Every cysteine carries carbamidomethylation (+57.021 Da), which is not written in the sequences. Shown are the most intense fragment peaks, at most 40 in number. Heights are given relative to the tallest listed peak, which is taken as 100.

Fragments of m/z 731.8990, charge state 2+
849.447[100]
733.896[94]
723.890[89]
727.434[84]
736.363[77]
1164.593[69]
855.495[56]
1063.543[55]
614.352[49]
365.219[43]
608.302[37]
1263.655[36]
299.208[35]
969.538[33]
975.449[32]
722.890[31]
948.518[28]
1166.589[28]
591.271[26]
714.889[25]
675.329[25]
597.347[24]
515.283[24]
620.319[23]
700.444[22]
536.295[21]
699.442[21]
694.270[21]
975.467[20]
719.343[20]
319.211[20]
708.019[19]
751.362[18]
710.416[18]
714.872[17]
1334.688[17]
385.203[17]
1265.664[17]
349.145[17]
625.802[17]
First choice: KAVTDVIQNEFAK (99%)
Formula: C65H107N17O21
Share of listed intensity explained: 58%
Backbone bonds with an ion: 10 of 12
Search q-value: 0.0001
Measured neutral mass: 1461.783 Da
Residues whose order the peaks leave open: F11-K13
Peak annotations: 299.21 b3 | 365.22 y3 | 515.28 b5 | 608.30 y5 | 614.35 b6 | 699.44 a7 | 710.42 b7-NH3 | 719.34 y6-NH3 | 722.89 precursor-H2O^2 | 727.43 b7 | 736.36 y6 | 849.45 y7 | 855.50 b8 | 948.52 y8 | 969.54 b9 | 1063.54 y9 | 1164.59 y10 | 1263.66 y11 | 1334.69 y12

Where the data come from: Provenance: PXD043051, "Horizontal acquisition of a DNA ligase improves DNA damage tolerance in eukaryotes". Sampled organism(s): Adineta vaga. The sample: material: whole animal soluble protein extract. The digesting enzyme was trypsin. Data were collected on timsTOF Pro.